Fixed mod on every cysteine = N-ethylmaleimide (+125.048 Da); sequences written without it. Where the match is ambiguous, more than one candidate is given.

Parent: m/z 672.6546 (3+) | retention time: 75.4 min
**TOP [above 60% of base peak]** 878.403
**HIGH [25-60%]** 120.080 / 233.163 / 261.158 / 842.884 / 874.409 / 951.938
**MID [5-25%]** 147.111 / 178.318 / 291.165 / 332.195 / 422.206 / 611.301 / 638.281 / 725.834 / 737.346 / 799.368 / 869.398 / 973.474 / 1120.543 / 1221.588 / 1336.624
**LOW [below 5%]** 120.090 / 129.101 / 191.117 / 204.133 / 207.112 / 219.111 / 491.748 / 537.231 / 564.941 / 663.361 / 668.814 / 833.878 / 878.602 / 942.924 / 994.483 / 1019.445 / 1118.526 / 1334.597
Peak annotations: 147.111 is y1 +K | 204.133 is y2 +G | 291.165 is y3 +S | 422.206 is y4 +M | 537.231 is y5 +D | 638.281 is y6 +T | 737.346 is y7 +V | 874.409 is y8 +H | 973.474 is y9 +V | 1120.543 is y10 +F | 1221.588 is y11 +T | 611.301 is y11++ | 1336.624 is y12 +D | 668.814 is y12++ | 725.834 is y13++ +N | 799.368 is y14++ +F | 842.884 is y15++ +S | 878.403 is y16++ +A | 951.938 is y17++ +F | 261.158 is b2 +IF | 332.195 is b3 +A | 129.101 is y1-H2O | 833.878 is y15-H2O++ | 869.398 is y16-H2O++ | 942.924 is y17-H2O++ | 233.163 is a2 | 191.117 is int. FA-CO | 219.111 is int. FA | 120.080 is Imm-F
First choice: IFASFNDTFVHVTDMSGK - 0.99
Chemical formula: C91H134N22O28S
Error: -1.9 ppm
Cleavages seen: 17 of 17
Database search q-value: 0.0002
Termini: one end was not made by the enzyme
Order taken from the database: none

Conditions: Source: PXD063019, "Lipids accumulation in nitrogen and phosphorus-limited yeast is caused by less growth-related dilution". The study covers Yarrowia lipolytica and Rhodotorula toruloides. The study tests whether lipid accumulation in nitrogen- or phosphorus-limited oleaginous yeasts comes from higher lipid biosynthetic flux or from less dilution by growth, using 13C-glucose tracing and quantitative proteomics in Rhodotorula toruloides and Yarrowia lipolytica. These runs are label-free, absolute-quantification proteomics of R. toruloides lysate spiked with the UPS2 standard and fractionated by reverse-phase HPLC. Experimental condition: strain: IFO0880; material: cells; method: label-free data-dependent acquisition, Orbitrap Fusion Lumos. Proteins were digested with trypsin. Fragmentation technique: HCD.